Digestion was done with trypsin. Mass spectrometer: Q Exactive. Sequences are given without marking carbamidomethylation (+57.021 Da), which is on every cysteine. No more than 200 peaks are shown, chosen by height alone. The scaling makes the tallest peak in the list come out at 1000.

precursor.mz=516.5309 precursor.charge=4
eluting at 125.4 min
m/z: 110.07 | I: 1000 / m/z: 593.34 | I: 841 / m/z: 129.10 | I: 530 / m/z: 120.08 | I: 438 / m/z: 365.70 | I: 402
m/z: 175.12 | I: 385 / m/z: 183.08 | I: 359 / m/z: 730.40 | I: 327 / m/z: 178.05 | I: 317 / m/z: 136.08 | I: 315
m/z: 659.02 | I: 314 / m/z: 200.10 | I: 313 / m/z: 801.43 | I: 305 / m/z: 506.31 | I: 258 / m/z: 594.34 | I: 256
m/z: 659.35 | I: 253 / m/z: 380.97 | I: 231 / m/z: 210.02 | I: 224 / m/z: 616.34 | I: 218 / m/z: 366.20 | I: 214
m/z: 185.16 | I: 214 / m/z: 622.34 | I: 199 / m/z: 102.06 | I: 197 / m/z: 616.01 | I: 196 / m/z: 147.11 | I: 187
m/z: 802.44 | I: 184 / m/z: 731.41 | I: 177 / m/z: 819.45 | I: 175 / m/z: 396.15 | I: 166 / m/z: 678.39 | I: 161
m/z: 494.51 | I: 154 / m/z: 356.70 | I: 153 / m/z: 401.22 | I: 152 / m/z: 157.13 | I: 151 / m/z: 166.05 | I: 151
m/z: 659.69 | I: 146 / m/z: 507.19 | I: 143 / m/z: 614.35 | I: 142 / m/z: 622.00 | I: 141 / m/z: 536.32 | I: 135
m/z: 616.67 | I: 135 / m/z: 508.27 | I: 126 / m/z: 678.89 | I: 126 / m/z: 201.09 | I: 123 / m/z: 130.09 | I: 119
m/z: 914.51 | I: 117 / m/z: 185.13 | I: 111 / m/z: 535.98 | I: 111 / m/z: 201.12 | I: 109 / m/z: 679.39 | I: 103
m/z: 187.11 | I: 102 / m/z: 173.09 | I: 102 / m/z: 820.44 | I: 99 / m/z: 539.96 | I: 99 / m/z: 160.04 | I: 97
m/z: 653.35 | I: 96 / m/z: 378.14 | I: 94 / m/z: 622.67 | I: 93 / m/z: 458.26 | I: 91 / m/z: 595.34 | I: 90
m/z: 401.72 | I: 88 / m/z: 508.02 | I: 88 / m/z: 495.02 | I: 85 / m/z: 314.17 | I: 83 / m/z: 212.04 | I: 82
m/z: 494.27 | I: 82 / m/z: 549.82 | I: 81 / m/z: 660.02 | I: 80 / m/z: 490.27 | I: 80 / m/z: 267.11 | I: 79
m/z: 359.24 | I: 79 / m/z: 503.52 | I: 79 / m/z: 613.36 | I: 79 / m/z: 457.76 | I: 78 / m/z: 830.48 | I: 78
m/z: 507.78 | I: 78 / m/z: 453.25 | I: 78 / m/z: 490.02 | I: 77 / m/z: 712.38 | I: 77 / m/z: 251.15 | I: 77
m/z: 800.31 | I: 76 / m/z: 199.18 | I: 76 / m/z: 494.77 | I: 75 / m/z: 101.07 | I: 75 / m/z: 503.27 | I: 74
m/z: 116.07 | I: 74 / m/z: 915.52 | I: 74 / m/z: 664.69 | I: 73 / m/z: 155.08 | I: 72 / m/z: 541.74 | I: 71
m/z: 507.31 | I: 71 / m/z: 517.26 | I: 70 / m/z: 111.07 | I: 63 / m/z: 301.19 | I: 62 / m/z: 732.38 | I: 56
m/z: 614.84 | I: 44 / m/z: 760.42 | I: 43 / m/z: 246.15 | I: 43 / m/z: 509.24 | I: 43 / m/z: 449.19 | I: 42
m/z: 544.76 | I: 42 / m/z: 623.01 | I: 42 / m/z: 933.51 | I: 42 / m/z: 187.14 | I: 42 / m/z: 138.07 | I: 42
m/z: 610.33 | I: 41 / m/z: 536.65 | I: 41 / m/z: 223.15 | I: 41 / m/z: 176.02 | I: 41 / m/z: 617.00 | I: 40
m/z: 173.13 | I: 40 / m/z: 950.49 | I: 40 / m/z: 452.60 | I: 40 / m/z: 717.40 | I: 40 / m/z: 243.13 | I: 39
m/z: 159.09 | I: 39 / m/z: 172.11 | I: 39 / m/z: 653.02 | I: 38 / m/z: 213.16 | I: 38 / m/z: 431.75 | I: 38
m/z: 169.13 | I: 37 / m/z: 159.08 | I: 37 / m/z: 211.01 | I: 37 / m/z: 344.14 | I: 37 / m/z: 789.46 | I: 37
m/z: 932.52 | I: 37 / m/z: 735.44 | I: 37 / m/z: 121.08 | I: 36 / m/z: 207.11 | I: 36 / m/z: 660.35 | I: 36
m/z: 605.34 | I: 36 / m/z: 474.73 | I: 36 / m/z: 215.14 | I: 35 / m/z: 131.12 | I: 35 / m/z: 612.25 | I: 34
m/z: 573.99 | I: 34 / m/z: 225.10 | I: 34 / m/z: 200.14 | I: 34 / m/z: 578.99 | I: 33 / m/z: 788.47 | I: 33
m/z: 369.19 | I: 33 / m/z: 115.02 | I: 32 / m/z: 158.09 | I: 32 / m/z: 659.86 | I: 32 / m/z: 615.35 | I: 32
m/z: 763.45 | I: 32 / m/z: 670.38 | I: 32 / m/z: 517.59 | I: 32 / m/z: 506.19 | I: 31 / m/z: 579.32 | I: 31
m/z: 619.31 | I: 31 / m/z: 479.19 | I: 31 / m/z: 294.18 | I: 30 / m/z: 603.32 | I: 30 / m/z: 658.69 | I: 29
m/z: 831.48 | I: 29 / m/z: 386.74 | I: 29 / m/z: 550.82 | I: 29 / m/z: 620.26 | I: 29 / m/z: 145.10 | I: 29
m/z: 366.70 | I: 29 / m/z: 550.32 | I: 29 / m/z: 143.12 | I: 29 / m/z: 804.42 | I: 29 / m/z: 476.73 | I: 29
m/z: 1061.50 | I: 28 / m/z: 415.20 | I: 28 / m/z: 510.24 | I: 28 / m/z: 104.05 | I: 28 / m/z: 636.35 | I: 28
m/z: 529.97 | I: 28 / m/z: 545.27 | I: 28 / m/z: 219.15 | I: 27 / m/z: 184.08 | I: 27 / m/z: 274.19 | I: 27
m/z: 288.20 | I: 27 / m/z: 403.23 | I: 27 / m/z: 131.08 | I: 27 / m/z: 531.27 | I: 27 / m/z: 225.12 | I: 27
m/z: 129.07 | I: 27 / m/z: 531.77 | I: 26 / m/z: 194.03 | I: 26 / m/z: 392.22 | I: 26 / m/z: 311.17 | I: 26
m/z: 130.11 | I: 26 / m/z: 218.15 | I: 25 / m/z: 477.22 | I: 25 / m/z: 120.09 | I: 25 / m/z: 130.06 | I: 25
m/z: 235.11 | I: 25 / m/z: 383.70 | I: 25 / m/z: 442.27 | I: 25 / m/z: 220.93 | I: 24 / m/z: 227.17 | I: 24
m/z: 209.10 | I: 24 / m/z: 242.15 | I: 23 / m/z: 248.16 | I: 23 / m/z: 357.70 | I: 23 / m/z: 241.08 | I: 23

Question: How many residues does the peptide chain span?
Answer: 18 residues long.

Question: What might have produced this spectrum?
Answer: AQEEHIKEALLAHSFLAR (prob. 0.99)

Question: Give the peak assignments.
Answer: 175.12 [y1], 246.15 [y2], 359.24 [y3], 506.31 [y4], 593.34 [y5], 730.40 [y6], 365.70 [y6++], 801.43 [y7], 401.22 [y7++], 914.51 [y8], 457.76 [y8++], 549.82 [y10++], 614.35 [y11++], 678.39 [y12++], 452.60 [y12+++], 535.98 [y14+++], 578.99 [y15+++], 932.52 [y16++], 622.00 [y16+++], 664.69 [y17+++], 200.10 [b2], 158.09 [y1-NH3], 712.38 [y6-H2O], 356.70 [y6-H2O++], 392.22 [y7-H2O++], 605.34 [y11-H2O++], 183.08 [b2-NH3], 474.73 [b8-NH3++], 172.11 [a2], 157.13 [int. AL-CO], 173.09 [int. EA-CO], 185.13 [int. AL], 199.18 [int. LL-CO], 201.09 [int. EA], 207.11 [int. SF-CO], 209.10 [int. AH], 223.15 [int. HI-CO], 225.10 [int. HS], 227.17 [int. LL], 235.11 [int. SF], 251.15 [int. HI], 267.11 [int. EH], 314.17 [int. EAL], 378.14 [int. EEH-H2O], 396.15 [int. EEH], 442.27 [int. IKEA], 509.24 [int. EEHI], 101.07 [immonium Q], 102.06 [immonium E], 110.07 [immonium H], 120.08 [immonium F], 111.07 [immonium H 13C], 121.08 [immonium F 13C], 184.08 [b2-NH3 13C], 366.20 [y6++ 13C], 366.70 [y6++ 13C2], 401.72 [y7++ 13C], 458.26 [y8++ 13C], 507.31 [y4 13C], 510.24 [int. EEHI 13C], 550.32 [y10++ 13C], 579.32 [y15+++ 13C], 594.34 [y5 13C], 595.34 [y5 13C2], 622.34 [y16+++ 13C], 622.67 [y16+++ 13C2], 623.01 [y16+++ 13C3], 678.89 [y12++ 13C], 679.39 [y12++ 13C2], 731.41 [y6 13C], 802.44 [y7 13C], 915.52 [y8 13C]

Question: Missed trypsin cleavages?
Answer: Cleavage was missed after K7, for a total of 1.

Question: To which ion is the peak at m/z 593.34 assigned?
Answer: mz=593.34; ion=y5; description=the last 5 residues (SFLAR), charge 1+